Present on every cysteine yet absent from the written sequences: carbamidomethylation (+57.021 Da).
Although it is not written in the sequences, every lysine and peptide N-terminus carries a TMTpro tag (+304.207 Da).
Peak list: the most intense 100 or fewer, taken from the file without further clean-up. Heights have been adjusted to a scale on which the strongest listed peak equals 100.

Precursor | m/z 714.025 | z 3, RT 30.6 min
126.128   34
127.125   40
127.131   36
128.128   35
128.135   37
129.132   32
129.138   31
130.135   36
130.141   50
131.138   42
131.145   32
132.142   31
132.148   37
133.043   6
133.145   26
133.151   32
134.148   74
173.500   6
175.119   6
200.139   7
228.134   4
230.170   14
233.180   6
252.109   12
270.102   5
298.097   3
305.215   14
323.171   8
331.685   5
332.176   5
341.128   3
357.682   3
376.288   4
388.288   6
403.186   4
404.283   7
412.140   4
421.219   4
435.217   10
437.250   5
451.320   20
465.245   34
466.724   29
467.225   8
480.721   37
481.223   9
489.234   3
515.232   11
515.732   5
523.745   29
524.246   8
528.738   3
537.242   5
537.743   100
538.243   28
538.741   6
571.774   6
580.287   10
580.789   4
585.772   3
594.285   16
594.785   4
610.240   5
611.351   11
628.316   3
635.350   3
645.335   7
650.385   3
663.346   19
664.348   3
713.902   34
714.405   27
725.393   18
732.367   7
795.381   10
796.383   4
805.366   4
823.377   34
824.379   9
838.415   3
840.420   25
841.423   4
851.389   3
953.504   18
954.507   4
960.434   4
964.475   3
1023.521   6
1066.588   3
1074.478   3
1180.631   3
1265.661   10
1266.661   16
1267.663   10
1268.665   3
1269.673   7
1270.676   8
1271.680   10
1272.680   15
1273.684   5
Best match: CPTCHNIIDNCK
ID confidence: secure
Close rivals: none in contention
PTMs: only the fixed ones
Chemical formula: C76[13C]14H148N22[15N]4O27S3
Theoretical neutral mass: 2139.0520 Da
Cleavages seen: 10 of 11
Protein: 5'-nucleotidase (Nt5c3a, A6K120)
Organism: Rattus norvegicus
Peaks accounted for: b6(2+) 537.743; reporter 134.148; reporter 130.141; reporter 131.138; reporter 127.125; reporter 132.148; b5(2+) 480.721; reporter 128.135; reporter 127.131; reporter 130.135; reporter 128.128; reporter 126.128; b1 465.245; b4 823.377; reporter 131.145; reporter 133.151; reporter 129.132; reporter 129.138; reporter 132.142; b6(2+) 13C 538.243; reporter 133.145; y4 840.420; y1 451.320; b3 663.346; y5 953.504; y3 725.393; b7(2+) 594.285; cleaved tag 305.215; internal-HN 252.109; y2 611.351; a4 795.381; b5(2+) 13C 481.223; b4 13C 824.379; b3-H2O 645.335; internal-NI-CO 200.139; immonium C(cam) 133.043; b6(2+) 13C2 538.741; internal-PTCHN 610.240; a1 437.250; internal-CH-CO 270.102; a4 13C 796.383; b4-H2O 805.366; y4 13C 841.423; internal-CHN 412.140; b7(2+) 13C 594.785; b5 960.434; internal-NI 228.134; y5 13C 954.507; b3 13C 664.348; y6 1066.588; internal-CH 298.097; b7-NH3(2+) 585.772; y11(2+) 838.415; b6-H2O(2+) 528.738; y7 1180.631; a3 635.350; b6 1074.478

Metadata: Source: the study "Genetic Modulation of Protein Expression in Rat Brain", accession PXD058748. The sample originates from Rattus norvegicus. Experimental condition: material: whole brain. Protein digestion was performed with trypsin. How were the spectra acquired? On Orbitrap Fusion, using HCD.